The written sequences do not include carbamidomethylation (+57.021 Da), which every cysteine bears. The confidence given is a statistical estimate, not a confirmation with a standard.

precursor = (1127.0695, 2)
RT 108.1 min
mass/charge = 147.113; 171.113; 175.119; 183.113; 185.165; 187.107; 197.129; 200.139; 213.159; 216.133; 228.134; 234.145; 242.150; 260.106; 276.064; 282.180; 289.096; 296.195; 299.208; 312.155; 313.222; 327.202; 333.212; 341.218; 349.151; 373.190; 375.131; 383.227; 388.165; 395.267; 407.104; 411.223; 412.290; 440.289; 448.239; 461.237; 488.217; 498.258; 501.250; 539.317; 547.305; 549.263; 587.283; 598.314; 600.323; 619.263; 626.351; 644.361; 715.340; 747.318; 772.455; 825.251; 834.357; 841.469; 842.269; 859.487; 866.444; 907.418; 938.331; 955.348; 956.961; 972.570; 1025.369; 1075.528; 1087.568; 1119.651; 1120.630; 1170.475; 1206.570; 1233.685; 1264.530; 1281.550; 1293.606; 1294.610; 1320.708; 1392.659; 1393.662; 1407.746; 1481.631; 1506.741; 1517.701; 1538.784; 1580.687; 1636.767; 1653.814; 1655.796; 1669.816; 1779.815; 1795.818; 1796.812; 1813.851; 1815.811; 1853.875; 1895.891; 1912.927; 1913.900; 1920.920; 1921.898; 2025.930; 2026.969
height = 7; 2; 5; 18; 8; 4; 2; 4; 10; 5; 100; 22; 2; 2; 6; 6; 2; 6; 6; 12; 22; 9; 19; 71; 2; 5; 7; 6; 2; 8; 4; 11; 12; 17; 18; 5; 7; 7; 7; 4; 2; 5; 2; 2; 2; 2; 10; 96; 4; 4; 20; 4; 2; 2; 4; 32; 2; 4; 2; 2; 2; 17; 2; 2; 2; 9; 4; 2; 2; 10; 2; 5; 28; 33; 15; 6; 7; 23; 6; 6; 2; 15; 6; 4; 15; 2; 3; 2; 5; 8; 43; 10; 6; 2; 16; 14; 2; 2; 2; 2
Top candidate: GAVLVCDMSSNFLSKPVDVSK (0.99)
Modifications: only the fixed ones
Precursor mass error: +2.8 ppm
Explained intensity: 73%
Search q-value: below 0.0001
Protein's organism: Homo sapiens
Observed mass: 2252.124 Da
Residues whose order the peaks leave open: G1-V3
Matched peaks:
ion	m/z
y1	147.113
y2	234.145
y3	333.212
y4	448.239
y5	547.305
y6	644.361
y7	772.455
y8	859.487
y9	972.570
y10	1119.651
y11	1233.685
y12	1320.708
y13	1407.746
y14	1538.784
y15	1653.814
y16	1813.851
y16++	907.418
y17	1912.927
y17++	956.961
b3	228.134
b4	341.218
b5	440.289
b6	600.323
b7	715.340
b12	1281.550
b18	1920.920
y2-H2O	216.133
y6-H2O	626.351
y8-H2O	841.469
y16-H2O	1795.818
y16-NH3	1796.812
y17-NH3	1895.891
b12-NH3	1264.530
a3	200.139
a4	313.222
a5	412.290
int(AV)	171.113
int(VL-CO)	185.165
int(VS)	187.107
int(PV)	197.129
int(VL)	213.159
int(VC)	260.106
int(CD)	276.064
int(PVD)	312.155
int(SNF)	349.151
int(LVC)	373.190
int(VCD)	375.131
int(CDM)	407.104
int(PVDV)	411.223
int(LVCD)	488.217
int(PVDVS)	498.258

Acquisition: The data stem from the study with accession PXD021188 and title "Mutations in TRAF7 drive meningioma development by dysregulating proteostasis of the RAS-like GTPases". Taxon: Homo sapiens. Experimental condition: material: primary meningeal cells; extract: tryptic digest, total proteome. Digestion enzyme: trypsin. Source instrument: Q Exactive HF.